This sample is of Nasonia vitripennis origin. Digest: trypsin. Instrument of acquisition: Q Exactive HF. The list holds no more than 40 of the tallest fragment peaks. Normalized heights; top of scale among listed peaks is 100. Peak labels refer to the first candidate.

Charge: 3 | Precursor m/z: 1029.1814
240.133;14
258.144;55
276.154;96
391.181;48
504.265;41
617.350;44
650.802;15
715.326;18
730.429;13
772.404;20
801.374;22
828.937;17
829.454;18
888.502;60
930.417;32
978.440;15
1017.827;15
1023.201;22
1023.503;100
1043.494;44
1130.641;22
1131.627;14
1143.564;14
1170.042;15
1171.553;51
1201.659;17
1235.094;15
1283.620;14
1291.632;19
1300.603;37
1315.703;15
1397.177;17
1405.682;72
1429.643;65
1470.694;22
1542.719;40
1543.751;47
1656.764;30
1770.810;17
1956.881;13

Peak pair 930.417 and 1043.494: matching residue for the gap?
It works out to 113.077, which fits leucine or isoleucine (L/I) (residue mass 113.084).

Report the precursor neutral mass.
M = (m/z − 1.00728) × 3 = 3084.522 Da.

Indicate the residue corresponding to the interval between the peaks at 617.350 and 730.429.
With a residue mass of 113.084, leucine or isoleucine (L/I) matches the gap of 113.079.

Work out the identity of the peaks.
y2 = 276.154; y3 = 391.181; y4 = 504.265; y5 = 617.350; y6 = 730.429; y8 = 888.502; y10 = 1130.641; y11 = 1201.659; y12 = 1315.703; y14++ = 772.404; y15++ = 828.937; b7 = 801.374; b8 = 930.417; b9 = 1043.494; b10 = 1171.553; b11 = 1300.603; b11++ = 650.802; b12 = 1429.643; b12++ = 715.326; b13 = 1542.719; b14 = 1656.764; b15 = 1770.810; b17++ = 978.440; b22++ = 1235.094; b23++ = 1291.632; b25++ = 1405.682; y2-H2O = 258.144; b21-NH3++ = 1170.042; b25-NH3++ = 1397.177; a10 = 1143.564; parent-NH3+++ = 1023.503

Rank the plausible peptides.
VAETERDELQEELNNNANKGTILLDEK [0.99]

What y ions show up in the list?
y2, y3, y4, y5, y6, y8, y10, y11, y12, y14 and y15.

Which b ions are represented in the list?
b7, b8, b9, b10, b11, b12, b13, b14, b15, b17, b22, b23 and b25.